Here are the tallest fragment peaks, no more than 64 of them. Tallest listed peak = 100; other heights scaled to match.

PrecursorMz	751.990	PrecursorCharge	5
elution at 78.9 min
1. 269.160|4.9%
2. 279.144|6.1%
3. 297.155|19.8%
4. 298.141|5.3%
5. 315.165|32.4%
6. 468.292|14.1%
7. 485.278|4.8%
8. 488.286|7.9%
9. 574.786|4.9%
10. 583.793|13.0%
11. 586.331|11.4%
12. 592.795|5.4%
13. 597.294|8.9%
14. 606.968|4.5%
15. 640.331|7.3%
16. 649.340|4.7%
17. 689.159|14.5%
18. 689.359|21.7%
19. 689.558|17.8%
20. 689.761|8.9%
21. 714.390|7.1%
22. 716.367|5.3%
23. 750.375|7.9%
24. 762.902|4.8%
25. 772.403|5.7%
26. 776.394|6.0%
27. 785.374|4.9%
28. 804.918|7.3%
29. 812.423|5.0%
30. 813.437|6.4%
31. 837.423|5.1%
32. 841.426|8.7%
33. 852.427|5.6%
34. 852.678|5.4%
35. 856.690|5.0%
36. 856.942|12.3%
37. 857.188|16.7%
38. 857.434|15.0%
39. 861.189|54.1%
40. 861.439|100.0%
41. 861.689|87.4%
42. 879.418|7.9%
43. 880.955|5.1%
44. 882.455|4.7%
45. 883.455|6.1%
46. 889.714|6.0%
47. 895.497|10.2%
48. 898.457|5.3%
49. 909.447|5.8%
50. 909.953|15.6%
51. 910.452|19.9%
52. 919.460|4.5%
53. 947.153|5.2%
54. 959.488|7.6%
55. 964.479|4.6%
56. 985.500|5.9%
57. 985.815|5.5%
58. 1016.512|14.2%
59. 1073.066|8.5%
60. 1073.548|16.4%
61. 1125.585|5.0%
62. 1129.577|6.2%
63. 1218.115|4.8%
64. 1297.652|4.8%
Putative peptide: NSLPELSRVEANSTLLNVHIVFEGEKEFDQNVK
Confidence: strong
Other possibilities: -
Theoretical neutral mass: 3754.9166 Da
Intensity explained: 31%
Cleavages seen: 12 of 32
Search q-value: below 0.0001
From protein: Cysteine and histidine-rich domain-containing protein 1 (CHORDC1, Q9UHD1)
Location: 249-281
Matched peaks: 315.17 [b(3)] | 689.36 [y(30)⁵⁺ iso1] | 910.45 [y(15)²⁺ iso1] | 297.16 [b(3)-H2O] | 689.56 [y(30)⁵⁺ iso2] | 909.95 [y(15)²⁺] | 689.16 [y(30)⁵⁺] | 1016.51 [y(17)²⁺] | 689.76 [y(30)⁵⁺ iso3] | 597.29 [y(10)²⁺] | 841.43 [y(14)²⁺] | 1073.07 [y(18)²⁺] | 879.42 [y(7)] | 750.38 [y(6)] | 488.29 [y(4)] | 959.49 [y(16)²⁺] | 1129.58 [y(19)²⁺] | 298.14 [b(3)-NH3] | 1125.59 [b(10)] | 606.97 [y(15)³⁺]

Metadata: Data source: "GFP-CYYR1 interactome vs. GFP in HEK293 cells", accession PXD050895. Species: Homo sapiens. Conditions of this sample: strain: HEK293; material: cell lysate; extract: GFP-Trap affinity pull-down. Protease: trypsin. Instrument: Q Exactive HF-X; fragmentation: HCD.